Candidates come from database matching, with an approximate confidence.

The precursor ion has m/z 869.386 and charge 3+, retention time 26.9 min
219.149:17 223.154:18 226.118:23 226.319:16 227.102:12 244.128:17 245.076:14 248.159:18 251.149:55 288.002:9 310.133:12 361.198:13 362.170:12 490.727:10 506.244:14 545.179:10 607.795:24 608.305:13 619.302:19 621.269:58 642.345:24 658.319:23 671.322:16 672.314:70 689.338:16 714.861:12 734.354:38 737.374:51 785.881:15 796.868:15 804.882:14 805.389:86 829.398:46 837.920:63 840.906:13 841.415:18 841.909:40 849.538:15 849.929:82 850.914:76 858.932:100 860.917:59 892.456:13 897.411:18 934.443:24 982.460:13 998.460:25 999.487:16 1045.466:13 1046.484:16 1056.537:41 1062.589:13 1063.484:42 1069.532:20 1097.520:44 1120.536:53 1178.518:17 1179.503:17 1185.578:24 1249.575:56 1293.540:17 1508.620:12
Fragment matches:
248.159  y2 +TK
506.244  y4 +EE
621.269  y5 +D
734.354  y6 +L
805.389  y7 +A
934.443  y8 +E
1063.484  y9 +E
1178.518  y10 +D
1293.540  y11 +D
1508.620  y13 +TN
671.322  b7
897.411  b9 +PE
998.460  b10 +T
1097.520  b11 +V
1179.503  b22^2
1045.466  y9-H2O
490.727  b10-H2O^2
1069.532  a11
Best candidate: ASNGNARPETVTNDDEEALDEETK as its M+1 isotope, probability 90%
Modified residues: none
Chemical formula: C103H165N31O48
Calculated mass: 2604.1423 Da
Bonds covered: 13 of 23
Protein match: RNA-binding protein 25 (RBM25, P49756)
Residues whose order the peaks leave open: A1-R7, P8-E9, T12-N13, T23-K24

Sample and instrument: The sample comes from Homo sapiens. The sample: clinical group: rheumatoid arthritis; material: CD8+ T cells; treatment: tocilizumab; time: 4 months; method: LC-MS/MS Q Exactive. The sample was digested using trypsin. Fragmentation was carried out by HCD.